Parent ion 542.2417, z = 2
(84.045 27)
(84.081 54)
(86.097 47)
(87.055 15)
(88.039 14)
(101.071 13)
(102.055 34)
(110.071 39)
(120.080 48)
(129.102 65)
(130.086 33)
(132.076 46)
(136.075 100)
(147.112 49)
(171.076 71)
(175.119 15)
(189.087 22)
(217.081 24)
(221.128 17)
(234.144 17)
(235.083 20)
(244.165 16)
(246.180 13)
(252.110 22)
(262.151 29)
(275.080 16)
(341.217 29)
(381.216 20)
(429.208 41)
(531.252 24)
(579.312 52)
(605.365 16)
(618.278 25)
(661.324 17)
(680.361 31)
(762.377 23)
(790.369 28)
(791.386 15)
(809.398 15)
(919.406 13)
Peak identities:
- y(1), 147.11
- y(2), 234.14
- y(3), 381.22
- y(5), 579.31
- y(6), 680.36
- y(7), 809.40
- b(2), 275.08
- y(1)-H2O, 129.10
- y(1)-NH3, 130.09
- y(7)-H2O, 791.39
- a(1), 87.06
- imm E-H2O, 84.05
- imm K-NH3, 84.08
- imm E, 102.06
- imm F, 120.08
Match: NC(cam)ETPTFSK
Confidence in the match: 0.99
Precursor error: -1.3 ppm | Matched intensity: 40% | Backbone bonds with an ion: 6 of 8 | Protein: prostaglandin-endoperoxide synthase (MEDL_6265, A0A8S3Q8R8) | Residues: 80-88 | Precursor neutral mass: 1082.469 Da | Order not shown by the fragments: N1-C2, P5-T6

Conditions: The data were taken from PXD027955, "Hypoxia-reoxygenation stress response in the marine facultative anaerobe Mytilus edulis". The sample derives from Mytilus edulis. The sample: material: digestive gland mitochondria; extract: phosphoprotein enrichment; treatment: normoxic control. Digestion enzyme: trypsin. MS/MS acquired on Q Exactive.